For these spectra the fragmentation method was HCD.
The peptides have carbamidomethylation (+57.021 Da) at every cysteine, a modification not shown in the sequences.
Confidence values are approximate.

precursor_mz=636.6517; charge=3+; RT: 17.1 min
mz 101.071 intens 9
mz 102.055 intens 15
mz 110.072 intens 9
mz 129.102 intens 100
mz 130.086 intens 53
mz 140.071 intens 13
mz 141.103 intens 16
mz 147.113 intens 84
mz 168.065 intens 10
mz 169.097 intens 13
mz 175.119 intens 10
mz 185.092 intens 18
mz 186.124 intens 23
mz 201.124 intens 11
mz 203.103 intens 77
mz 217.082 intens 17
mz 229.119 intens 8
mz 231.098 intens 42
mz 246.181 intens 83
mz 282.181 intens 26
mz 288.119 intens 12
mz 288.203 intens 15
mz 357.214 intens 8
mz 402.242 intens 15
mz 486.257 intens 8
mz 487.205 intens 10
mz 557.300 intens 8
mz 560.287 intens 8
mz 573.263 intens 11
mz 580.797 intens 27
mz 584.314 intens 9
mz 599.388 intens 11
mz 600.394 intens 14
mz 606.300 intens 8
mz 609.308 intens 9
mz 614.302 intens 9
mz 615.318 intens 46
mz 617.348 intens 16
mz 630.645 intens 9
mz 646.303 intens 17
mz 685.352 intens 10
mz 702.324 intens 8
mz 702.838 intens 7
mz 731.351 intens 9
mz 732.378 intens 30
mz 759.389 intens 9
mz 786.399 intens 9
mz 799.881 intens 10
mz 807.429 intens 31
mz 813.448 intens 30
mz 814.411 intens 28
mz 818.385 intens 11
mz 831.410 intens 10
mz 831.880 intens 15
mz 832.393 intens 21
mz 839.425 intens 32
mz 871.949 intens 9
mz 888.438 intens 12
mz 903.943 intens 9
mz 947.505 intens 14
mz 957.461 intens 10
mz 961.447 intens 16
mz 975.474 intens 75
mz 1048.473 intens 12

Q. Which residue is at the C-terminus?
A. Lysine, written K.

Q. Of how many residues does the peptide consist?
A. Number of residues: 16.

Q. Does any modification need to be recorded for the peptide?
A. Yes, namely oxidation on M8.

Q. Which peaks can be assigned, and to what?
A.
  101.071 imm Q
  102.055 imm E
  129.102 y1-H2O
  130.086 y1-NH3
  147.113 y1
  201.124 internal DL-CO
  203.103 a2
  229.119 internal DL
  231.098 b2
  246.181 y2
  288.119 b3
  357.214 y3-H2O
  486.257 y4-H2O
  487.205 internal DLEE
  557.300 b5
  615.318 p-CH4SO 3+
  617.348 y5
  630.645 p-H2O 3+
  646.303 b11 2+
  685.352 b6
  702.838 b12 2+
  732.378 y6
  807.429 y14-CH4SO 2+
  814.411 b7
  831.880 b14 2+
  839.425 y14 2+
  871.949 y15-CH4SO 2+
  903.943 y15 2+
  947.505 y8
  961.447 b8
  1048.473 b9

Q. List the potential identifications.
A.
1. TEGLRQEM[+15.9949]SKDLEEVK, probability 0.99

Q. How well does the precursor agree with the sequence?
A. Since the calculated m/z is 636.6508, the error works out to +1.4 ppm.

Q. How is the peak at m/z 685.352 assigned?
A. The identity of the m/z 685.352 peak is b6: the first 6 residues (TEGLRQ), charge 1+.

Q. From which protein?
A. Apolipoprotein A-I (APOA1, P02647), residues 103 to 118.

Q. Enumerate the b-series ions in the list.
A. b2, b3, b5, b6, b7, b8, b9, b11, b12 and b14.